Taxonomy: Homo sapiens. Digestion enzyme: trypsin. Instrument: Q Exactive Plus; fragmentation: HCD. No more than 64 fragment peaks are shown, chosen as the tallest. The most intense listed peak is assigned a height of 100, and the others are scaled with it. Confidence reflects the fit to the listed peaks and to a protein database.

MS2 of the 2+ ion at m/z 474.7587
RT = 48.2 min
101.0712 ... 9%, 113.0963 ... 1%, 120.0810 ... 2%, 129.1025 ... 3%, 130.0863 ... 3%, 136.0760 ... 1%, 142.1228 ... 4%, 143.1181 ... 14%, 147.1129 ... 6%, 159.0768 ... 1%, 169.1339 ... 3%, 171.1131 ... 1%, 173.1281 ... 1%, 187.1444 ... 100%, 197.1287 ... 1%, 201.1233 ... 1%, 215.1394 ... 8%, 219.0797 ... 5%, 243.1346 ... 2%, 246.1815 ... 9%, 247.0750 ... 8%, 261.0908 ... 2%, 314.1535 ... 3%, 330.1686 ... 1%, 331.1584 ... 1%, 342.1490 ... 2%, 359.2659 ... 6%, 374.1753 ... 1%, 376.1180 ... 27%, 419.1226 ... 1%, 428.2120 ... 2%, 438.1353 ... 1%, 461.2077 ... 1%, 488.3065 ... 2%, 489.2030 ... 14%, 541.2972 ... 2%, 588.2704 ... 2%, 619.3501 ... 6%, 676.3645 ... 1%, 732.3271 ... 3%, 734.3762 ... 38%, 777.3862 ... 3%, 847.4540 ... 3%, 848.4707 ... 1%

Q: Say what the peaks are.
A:
147.1129,y1 +K
246.1815,y2 +V
359.2659,y3 +L
488.3065,y4 +E
619.3501,y5 +M
734.3762,y6 +D
847.4540,y7 +I
215.1394,b2 +TI
330.1686,b3 +D
461.2077,b4 +M
129.1025,y1-H2O
130.0863,y1-NH3
197.1287,b2-H2O
187.1444,a2
219.0797,internal DM-CO
243.1346,internal EL
247.0750,internal DM
261.0908,internal ME
374.1753,internal MEL
376.1180,internal DME
489.2030,internal IDME

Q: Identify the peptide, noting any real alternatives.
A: TIDMELVK
Reliability: high

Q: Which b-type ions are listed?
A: b2, b3 and b4.